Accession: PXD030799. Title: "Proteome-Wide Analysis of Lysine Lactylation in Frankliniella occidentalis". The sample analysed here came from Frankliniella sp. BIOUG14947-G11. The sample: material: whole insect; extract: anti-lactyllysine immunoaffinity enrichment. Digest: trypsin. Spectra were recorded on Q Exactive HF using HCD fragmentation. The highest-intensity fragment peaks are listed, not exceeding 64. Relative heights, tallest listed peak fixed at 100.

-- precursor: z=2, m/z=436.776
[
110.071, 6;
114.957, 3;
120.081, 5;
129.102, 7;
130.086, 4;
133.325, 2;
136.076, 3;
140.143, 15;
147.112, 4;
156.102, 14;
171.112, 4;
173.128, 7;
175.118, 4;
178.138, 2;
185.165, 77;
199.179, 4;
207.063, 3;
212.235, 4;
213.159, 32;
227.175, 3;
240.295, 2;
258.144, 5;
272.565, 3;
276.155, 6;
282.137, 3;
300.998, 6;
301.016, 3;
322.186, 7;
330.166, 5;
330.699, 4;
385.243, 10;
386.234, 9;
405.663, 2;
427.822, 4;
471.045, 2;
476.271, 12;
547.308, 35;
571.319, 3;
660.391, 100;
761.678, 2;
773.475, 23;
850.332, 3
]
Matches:
1. VLLAK[Lactyl]EK | 0.90
Formula: C40H73N9O12
Intensity explained: 75%
Neutral mass: 871.537 Da
Order not fixed by the main ion series: none
Labelled peaks: 129.102 -> y1-H2O, 130.086 -> y1-NH3, 147.112 -> y1, 185.165 -> a2, 199.179 -> LL-CO internal, 213.159 -> b2, 227.175 -> LL internal, 258.144 -> y2-H2O, 276.155 -> y2, 322.186 -> y5-NH3 2+, 330.166 -> K[Lactyl]E internal, 330.699 -> y5 2+, 385.243 -> LAK[Lactyl] internal, 476.271 -> y3, 547.308 -> y4, 660.391 -> y5, 773.475 -> y6